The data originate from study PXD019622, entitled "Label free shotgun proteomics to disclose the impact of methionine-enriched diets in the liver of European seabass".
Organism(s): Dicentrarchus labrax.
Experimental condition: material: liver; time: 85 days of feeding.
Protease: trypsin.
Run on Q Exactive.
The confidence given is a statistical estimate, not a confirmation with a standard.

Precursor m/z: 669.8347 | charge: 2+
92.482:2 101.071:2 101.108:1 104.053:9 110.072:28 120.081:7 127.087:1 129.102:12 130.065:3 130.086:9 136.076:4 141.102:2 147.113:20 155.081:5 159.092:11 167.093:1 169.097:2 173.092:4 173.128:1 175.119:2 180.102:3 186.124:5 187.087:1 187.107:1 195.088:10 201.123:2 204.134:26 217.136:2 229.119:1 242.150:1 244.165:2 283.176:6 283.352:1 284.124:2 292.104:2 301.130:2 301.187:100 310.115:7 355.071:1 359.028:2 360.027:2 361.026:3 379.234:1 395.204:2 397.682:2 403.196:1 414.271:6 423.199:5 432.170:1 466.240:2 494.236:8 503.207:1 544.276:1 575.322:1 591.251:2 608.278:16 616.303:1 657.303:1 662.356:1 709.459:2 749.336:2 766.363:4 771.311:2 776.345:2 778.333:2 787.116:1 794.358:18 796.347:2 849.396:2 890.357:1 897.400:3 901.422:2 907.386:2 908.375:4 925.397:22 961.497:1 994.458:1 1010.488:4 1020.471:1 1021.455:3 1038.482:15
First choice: HGDLANWMIPGK
Match confidence: confident
Precursor mass error: -0.1 ppm; Matched intensity: 84%; Bonds covered: 10 of 11; Protein match: Succinyl-CoA:3-ketoacid-coenzyme A transferase (oxct1a, A0A8C4H571); Position in protein: 419-430; Organism: Dicentrarchus labrax; Precursor neutral mass: 1337.655 Da
Fragment ions: imm(K) (101.108), imm(M) (104.053), imm(H) (110.072), internal PG-CO (127.087), y1-H2O (129.102), y1-NH3 (130.086), y1 (147.113), internal PG (155.081), imm(W) (159.092), a2 (167.093), y2-H2O (186.124), y2-NH3 (187.107), b2 (195.088), internal DL-CO (201.123), y2 (204.134), internal DL (229.119), y3-H2O (283.176), b3-H2O (292.104), internal NW (301.130), y3 (301.187), b3 (310.115), a4 (395.204), b7^2 (397.682), y4 (414.271), b4 (423.199), internal NWM (432.170), a5 (466.240), b5 (494.236), internal ANWM (503.207), b6-NH3 (591.251), b6 (608.278), a7 (766.363), b7-H2O (776.345), b7 (794.358), a8 (897.400), b8-H2O (907.386), b8-NH3 (908.375), b8 (925.397), a9 (1010.488), b9-H2O (1020.471), b9-NH3 (1021.455), b9 (1038.482)